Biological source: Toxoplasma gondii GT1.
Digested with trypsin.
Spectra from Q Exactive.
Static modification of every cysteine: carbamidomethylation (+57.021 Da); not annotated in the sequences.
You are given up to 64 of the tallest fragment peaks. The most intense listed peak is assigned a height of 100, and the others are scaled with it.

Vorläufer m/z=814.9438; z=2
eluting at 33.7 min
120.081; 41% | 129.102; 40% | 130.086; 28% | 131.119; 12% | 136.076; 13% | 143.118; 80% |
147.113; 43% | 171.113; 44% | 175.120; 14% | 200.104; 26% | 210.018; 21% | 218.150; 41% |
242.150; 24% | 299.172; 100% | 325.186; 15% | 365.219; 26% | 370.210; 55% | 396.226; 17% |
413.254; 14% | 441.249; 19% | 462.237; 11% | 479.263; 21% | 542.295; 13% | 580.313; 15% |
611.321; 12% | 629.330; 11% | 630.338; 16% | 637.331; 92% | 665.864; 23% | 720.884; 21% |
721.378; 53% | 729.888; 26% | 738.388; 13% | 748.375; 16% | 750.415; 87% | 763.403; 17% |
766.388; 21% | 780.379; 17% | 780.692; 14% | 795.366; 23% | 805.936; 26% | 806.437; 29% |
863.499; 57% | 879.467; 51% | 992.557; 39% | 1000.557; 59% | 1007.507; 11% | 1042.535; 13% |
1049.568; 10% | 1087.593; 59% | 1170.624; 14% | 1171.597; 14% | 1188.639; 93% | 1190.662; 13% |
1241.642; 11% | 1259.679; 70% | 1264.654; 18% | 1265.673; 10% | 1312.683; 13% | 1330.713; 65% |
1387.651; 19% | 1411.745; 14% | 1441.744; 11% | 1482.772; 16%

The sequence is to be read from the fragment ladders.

Precursor m/z = 814.9438, charge = 2+, neutral mass = 1627.873 Da.

y series from the C-terminal end, starting value H2O + H+ (19.018):
y1 147.113: +128.095 = K
y2 218.150: +71.037 = A
y3 365.219: +147.069 = F
y4 479.263: +114.044 = N
y5 580.313: +101.050 = T
y6 637.331: +57.018 = G
y7 750.415: +113.084 = L/I
y8 863.499: +113.084 = L/I
y9 1000.557: +137.058 = H
y10 1087.593: +87.036 = S
y11 1188.639: +101.046 = T
y12 1259.679: +71.040 = A
y13 1330.713: +71.034 = A
Intact peptide (MH+) less the final y ion: 298.17 = a stretch of undetermined residues

b series | from N-terminus | start H+ (1.007):
b2 171.113: +170.106 = a gap that may be A + V, or G + L/I (this step gives no order)
b3 299.172: +128.059 = Q
b4 370.210: +71.038 = A
b5 441.249: +71.039 = A
b6 542.295: +101.046 = T
b7 629.330: +87.035 = S
b8 766.388: +137.058 = H
b9 879.467: +113.079 = L/I
b10 992.557: +113.090 = L/I
b11 1049.568: +57.011 = G
b13 1264.654: +215.086 = a gap that may be N + T, or Q + S (this step gives no order)
b15 1482.772: +218.118 = a gap that may be A + F (this step gives no order)
Difference between MH+ less water and the last b ion: 128.10 = K

The steps fix [170.106]QAATSHLLGTNFAK, where a mass stands for residues that they leave open. Read L as L or I.

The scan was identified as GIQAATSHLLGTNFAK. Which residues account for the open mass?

GI weighs 170.106, for the gap of 170.106.
Peptide mass: 1627.868 Da (calculated).

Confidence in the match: very strong
Peak identities:
mz,ion
120.081,imm(F)
129.102,y1-H2O
130.086,y1-NH3
143.118,a2
147.113,y1
171.113,b2
200.104,int QA
218.150,y2
242.150,int IQ
299.172,b3
365.219,y3
370.210,b4
413.254,a5
441.249,b5
462.237,y4-NH3
479.263,y4
542.295,b6
580.313,y5
611.321,b7-H2O
629.330,b7
630.338,y12^2
637.331,y6
665.864,y13^2
720.884,y14-H2O^2
721.378,y14-NH3^2
729.888,y14^2
738.388,a8
748.375,b8-H2O
750.415,y7
766.388,b8
805.936,precursor-H2O^2
806.437,precursor-NH3^2
863.499,y8
879.467,b9
992.557,b10
1000.557,y9
1049.568,b11
1087.593,y10
1170.624,y11-H2O
1171.597,y11-NH3
1188.639,y11
1259.679,y12
1264.654,b13
1330.713,y13
1411.745,b14
1441.744,y14-NH3
1482.772,b15